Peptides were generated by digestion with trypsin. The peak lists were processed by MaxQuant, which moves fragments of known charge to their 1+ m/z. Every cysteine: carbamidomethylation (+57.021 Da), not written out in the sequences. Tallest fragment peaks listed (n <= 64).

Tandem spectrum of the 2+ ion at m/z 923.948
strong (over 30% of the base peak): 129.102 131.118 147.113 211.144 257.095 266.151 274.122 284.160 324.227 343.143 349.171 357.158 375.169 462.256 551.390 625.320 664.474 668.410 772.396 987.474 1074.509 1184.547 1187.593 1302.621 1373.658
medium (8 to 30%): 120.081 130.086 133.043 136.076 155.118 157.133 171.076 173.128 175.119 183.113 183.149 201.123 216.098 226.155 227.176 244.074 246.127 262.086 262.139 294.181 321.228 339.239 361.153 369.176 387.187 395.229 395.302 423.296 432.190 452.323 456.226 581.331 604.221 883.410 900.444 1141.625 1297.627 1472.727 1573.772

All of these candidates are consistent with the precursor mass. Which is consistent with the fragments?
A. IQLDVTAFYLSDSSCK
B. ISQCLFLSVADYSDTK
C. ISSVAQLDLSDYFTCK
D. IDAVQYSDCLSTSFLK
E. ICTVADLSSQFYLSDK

The answer is ICTVADLSSQFYLSDK, option E.

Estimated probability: 0.99
Ion assignments: immonium F at 120.081; y(1)-H2O at 129.102; y(1)-NH3 at 130.086; immonium C(cam) at 133.043; immonium Y at 136.076; y(1) at 147.113; internal TV-CO at 173.128; internal TV-H2O at 183.113; internal TV at 201.123; internal SQ at 216.098; internal CT-H2O at 244.074; a(2) at 246.127; internal CT at 262.086; y(2) at 262.139; b(2) at 274.122; internal CTV-H2O at 343.143; y(3) at 349.171; b(3)-H2O at 357.158; internal CTV at 361.153; b(3) at 375.169; internal TVAD at 387.187; internal CTVA at 432.190; b(4)-H2O at 456.226; y(4) at 462.256; y(5) at 625.320; y(7)-NH3 at 883.410; y(7) at 900.444; y(8) at 987.474; y(9) at 1074.509; y(10) at 1187.593; y(11) at 1302.621; y(12) at 1373.658; y(13) at 1472.727; y(14) at 1573.772